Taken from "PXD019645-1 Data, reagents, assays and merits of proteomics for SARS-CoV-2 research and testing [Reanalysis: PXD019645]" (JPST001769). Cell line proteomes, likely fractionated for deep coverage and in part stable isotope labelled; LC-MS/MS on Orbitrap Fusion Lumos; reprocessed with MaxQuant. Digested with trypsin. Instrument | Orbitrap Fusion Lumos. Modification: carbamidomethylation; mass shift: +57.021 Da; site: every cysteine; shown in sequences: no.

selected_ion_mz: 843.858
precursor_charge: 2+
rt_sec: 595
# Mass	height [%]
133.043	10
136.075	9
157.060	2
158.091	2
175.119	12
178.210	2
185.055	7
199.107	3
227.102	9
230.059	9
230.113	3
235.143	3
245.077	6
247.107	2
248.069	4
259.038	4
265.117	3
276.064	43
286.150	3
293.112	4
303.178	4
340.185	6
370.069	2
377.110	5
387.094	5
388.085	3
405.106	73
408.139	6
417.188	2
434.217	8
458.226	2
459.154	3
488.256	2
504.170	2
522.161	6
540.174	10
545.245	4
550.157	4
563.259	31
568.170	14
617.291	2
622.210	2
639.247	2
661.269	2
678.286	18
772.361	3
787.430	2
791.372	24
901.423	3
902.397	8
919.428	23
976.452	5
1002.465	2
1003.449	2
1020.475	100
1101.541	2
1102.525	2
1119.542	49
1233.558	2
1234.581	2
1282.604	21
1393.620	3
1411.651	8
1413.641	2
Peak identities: 175.119 is y1 +R | 303.178 is y2 +Q | 434.217 is y3 +M | 563.259 is y4 +E | 678.286 is y5 +D | 791.372 is y6 +L | 919.428 is y7 +Q | 1020.475 is y8 +T | 1119.542 is y9 +V | 1282.604 is y10 +Y | 1411.651 is y11 +E | 276.064 is b2 +CD | 405.106 is b3 +E | 568.170 is b4 +Y | 158.091 is y1-NH3 | 286.150 is y2-NH3 | 417.188 is y3-NH3 | 545.245 is y4-H2O | 901.423 is y7-H2O | 902.397 is y7-NH3 | 1002.465 is y8-H2O | 1003.449 is y8-NH3 | 1101.541 is y9-H2O | 1102.525 is y9-NH3 | 387.094 is b3-H2O | 550.157 is b4-H2O | 133.043 is a1 | 248.069 is a2 | 377.110 is a3 | 540.174 is a4 | 230.113 is internal-TQ | 245.077 is internal-DE | 265.117 is internal-EY-CO | 293.112 is internal-EY | 408.139 is internal-DEY | 458.226 is internal-TQLD | 136.075 is Imm-Y
Best candidate: CDEYVTQLDEMQR
Estimated confidence: very strong
PTMs: only the fixed ones | Molecular formula: C68H107N19O27S2 | Monoisotopic mass: 1685.7025 Da | Backbone bonds with an ion: 11 of 12 | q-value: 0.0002 | Neutral mass: 1685.701 Da